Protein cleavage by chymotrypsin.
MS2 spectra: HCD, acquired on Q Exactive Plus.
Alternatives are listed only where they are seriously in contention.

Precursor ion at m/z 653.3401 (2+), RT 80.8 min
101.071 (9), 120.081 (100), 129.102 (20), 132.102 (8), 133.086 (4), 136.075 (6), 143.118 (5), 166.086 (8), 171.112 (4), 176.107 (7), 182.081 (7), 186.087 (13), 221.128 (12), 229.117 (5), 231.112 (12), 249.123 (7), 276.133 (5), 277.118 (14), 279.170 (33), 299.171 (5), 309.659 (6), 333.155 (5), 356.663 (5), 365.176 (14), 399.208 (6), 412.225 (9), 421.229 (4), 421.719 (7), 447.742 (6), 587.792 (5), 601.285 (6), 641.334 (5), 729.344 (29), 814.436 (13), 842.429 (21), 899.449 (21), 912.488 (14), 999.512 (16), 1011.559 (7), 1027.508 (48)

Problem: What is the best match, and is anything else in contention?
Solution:
1. VRAC[Carbamidomethyl]NQLGQFL: confident, 99%

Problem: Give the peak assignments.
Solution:
Q immonium	101.071
F immonium	120.081
y1	132.102
internal LG-CO	143.118
internal LG	171.112
internal GQ	186.087
internal QF	276.133
y2	279.170
internal QLG	299.171
internal GQF	333.155
b6-NH3++	356.663
b6++	365.176
b7++	421.719
b10++	587.792
b5	601.285
b6	729.344
a7	814.436
b7	842.429
b8	899.449
a9	999.512
b9	1027.508

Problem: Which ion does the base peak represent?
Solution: The peak at m/z 120.081 comes from F immonium, that is, the immonium ion of phenylalanine.

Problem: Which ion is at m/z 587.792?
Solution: Assignment for m/z 587.792: b10++, i.e. the first 10 residues (VRACNQLGQF), charge 2+.

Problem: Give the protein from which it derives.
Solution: AP-2 complex subunit alpha-1 (AP2A1, O95782), residues 328 to 338; the same sequence is also encoded elsewhere (other genes: 1).